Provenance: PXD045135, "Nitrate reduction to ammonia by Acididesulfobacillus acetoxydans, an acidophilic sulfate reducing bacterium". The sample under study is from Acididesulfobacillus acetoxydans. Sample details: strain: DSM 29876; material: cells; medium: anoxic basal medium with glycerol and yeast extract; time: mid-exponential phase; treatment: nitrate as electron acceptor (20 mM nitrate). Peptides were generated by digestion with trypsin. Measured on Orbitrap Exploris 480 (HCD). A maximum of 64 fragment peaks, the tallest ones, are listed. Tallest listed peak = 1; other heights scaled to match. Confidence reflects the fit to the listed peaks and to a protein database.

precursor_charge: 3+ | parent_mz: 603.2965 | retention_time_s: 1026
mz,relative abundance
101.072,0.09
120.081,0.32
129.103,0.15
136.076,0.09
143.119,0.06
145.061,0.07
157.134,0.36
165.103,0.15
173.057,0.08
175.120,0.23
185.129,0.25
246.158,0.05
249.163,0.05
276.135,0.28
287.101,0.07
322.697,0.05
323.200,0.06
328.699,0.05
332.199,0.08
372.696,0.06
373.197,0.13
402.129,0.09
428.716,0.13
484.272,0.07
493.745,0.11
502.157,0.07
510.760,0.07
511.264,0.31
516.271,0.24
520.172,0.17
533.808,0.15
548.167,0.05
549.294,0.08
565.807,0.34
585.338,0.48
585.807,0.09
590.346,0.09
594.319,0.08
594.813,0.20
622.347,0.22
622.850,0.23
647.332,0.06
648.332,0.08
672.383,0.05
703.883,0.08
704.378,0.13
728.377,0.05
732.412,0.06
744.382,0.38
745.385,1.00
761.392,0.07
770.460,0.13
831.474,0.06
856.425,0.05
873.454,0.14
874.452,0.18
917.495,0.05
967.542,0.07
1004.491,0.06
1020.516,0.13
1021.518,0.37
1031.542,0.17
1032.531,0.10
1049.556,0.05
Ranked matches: {"DGNDYIVNM[Oxidation]GKPEIAR": 0.99}
PTMs: oxidation on M9 | Formula: C76H122N22O27S | Calculated mass: 1806.8570 Da | Precursor mass error: +5.9 ppm | Share of listed intensity explained: 33% | Cleavages seen: 11 of 15 | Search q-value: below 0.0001 | Protein: Flotillin, C-terminal domain protein (DEACI_0823, A0A8S0WWC2) | Protein positions: 180-195 | Order taken from the database: D1-G2, G10-K11, P12-I14
Labelled peaks: y5 585.338 | y10++ 565.807 | y9++ 516.271 | y1 175.120 | y11++ M+1 622.850 | y11++ 622.347 | y9 1031.542 | y10-CH4SO++ 533.808 | y7 770.460 | y11-CH4SO++ 590.346 | imm Y 136.076 | b4 402.129 | y12++ 703.883 | b2 173.057 | y9-CH4SO++ 484.272 | y9-CH4SO 967.542 | y13++ 761.392 | a2 145.061 | b3 287.101 | b5-NH3 548.167 | y8 917.495 | y2 246.158